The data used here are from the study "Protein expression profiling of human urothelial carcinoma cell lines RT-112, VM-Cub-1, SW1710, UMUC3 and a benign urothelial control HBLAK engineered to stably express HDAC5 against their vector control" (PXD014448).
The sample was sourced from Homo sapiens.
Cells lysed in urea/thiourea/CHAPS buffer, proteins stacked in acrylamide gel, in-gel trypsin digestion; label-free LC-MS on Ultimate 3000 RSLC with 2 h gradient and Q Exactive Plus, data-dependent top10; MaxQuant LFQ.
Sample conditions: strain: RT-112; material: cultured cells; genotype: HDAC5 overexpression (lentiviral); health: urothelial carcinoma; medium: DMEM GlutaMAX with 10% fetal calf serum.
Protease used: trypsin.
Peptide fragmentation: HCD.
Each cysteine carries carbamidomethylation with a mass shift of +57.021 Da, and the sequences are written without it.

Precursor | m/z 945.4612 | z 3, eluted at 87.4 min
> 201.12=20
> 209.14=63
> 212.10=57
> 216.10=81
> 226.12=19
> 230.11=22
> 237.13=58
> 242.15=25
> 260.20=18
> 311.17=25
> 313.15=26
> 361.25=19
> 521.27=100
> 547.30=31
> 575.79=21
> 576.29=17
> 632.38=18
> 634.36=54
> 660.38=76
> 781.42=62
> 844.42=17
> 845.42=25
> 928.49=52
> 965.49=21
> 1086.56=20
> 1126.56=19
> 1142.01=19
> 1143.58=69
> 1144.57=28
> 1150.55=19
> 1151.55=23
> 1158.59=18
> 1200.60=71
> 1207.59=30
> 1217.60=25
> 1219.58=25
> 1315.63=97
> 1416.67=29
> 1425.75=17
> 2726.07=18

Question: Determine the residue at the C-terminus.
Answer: K = lysine.

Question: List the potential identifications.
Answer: HVGPGVLSM(+15.99)ANAGPNTN(+0.98)GSQFFICTIK - 98%

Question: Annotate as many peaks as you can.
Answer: 201.12 -> int. LS, 209.14 -> a2, 212.10 -> int. PN, 216.10 -> int. NT, 226.12 -> int. AGP, 237.13 -> b2, 260.20 -> y2, 311.17 -> int. VGPG, 313.15 -> int. PNT, 361.25 -> y3, 521.27 -> y4, 547.30 -> b6, 575.79 -> b12(2+), 632.38 -> a7, 634.36 -> y5, 660.38 -> b7, 781.42 -> y6, 928.49 -> y7, 965.49 -> b10, 1086.56 -> b12-64, 1126.56 -> y9-17, 1143.58 -> y9, 1150.55 -> b12, 1151.55 -> b12 iso1, 1200.60 -> y10, 1207.59 -> b13, 1315.63 -> y11, 1416.67 -> y12

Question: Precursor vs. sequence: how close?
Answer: The error is +3.2 ppm, given a calculated m/z of 945.4582.

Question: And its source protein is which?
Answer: Peptidyl-prolyl cis-trans isomerase F, mitochondrial (PPIF, P30405), residues 134 to 160.

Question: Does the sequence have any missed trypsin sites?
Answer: No.